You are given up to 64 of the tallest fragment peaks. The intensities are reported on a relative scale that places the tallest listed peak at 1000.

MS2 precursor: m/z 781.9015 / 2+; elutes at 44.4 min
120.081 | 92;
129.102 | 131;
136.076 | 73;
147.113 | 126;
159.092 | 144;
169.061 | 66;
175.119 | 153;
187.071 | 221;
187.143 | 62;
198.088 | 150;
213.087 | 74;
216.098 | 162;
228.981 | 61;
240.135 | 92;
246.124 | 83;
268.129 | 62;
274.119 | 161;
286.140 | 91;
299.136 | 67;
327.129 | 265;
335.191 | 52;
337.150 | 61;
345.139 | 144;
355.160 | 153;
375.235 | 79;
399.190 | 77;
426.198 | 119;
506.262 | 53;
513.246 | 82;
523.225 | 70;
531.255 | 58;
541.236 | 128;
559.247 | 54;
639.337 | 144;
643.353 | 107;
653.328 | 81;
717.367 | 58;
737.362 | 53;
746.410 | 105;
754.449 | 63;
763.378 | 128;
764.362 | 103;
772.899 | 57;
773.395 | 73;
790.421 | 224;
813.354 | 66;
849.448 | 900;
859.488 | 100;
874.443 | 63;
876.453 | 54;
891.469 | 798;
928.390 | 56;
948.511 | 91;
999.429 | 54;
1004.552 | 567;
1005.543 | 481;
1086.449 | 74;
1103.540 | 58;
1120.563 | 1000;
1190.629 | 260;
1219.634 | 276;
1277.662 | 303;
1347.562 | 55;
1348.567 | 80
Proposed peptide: DGISWITFNRPEK
Confidence in the match: confident, 99%
Modified residues: none | Precursor mass error: -0.3 ppm | Intensity explained: 36% | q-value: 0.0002 | Observed mass: 1561.788 Da | Residues whose order the peaks leave open: D1-I3, N9-E12
Fragment matches:
imm F 120.081
y1-18 129.102
y1 147.113
imm W 159.092
b3-18 268.129
b3 286.140
b4-18 355.160
a5 531.255
b5-18 541.236
b5 559.247
y10^2 639.337
y5 643.353
prec-18^2 772.899
prec-18^2 M+1 773.395
y6 790.421
y7-17 874.443
y7 891.469
y8 1004.552
y9 1190.629
y10 1277.662

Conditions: The peptides come from proteins digested with trypsin. Data were collected with HCD fragmentation on Orbitrap Exploris 480.